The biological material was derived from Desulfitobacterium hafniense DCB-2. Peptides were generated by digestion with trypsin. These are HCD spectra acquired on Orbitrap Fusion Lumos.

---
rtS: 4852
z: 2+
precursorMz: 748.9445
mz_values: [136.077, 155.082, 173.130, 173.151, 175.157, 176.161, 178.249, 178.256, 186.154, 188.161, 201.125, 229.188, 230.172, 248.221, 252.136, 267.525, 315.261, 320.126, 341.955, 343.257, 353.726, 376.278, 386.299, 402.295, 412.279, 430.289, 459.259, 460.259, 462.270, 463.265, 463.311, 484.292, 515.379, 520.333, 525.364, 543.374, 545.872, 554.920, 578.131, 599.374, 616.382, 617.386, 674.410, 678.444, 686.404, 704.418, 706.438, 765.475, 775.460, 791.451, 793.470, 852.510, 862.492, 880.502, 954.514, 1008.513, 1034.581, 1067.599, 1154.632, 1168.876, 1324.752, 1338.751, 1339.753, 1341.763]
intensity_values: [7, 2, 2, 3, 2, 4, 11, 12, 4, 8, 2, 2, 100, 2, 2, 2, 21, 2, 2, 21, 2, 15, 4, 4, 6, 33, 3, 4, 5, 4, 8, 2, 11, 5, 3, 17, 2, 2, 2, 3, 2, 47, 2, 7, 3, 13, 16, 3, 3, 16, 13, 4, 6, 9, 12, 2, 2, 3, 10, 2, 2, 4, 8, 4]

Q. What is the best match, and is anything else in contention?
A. [TMT6plex]-ISLYSSPGSK[TMT6plex], firm

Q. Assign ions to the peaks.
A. 136.077: imm(Y), 155.082: internal PG, 173.130: internal SL-CO, 201.125: internal SL, 230.172: cleaved tag, 315.261: a(1), 343.257: b(1), 376.278: y(1), 402.295: a(2), 412.279: b(2)-H2O, 430.289: b(2), 463.311: y(2), 515.379: a(3), 520.333: y(3), 525.364: b(3)-H2O, 543.374: b(3), 599.374: y(4)-H2O, 617.386: y(4), 678.444: a(4), 686.404: y(5)-H2O, 704.418: y(5), 706.438: b(4), 765.475: a(5), 775.460: b(5)-H2O, 791.451: y(6), 793.470: b(5), 852.510: a(6), 862.492: b(6)-H2O, 880.502: b(6), 954.514: y(7), 1034.581: b(8), 1067.599: y(8), 1154.632: y(9)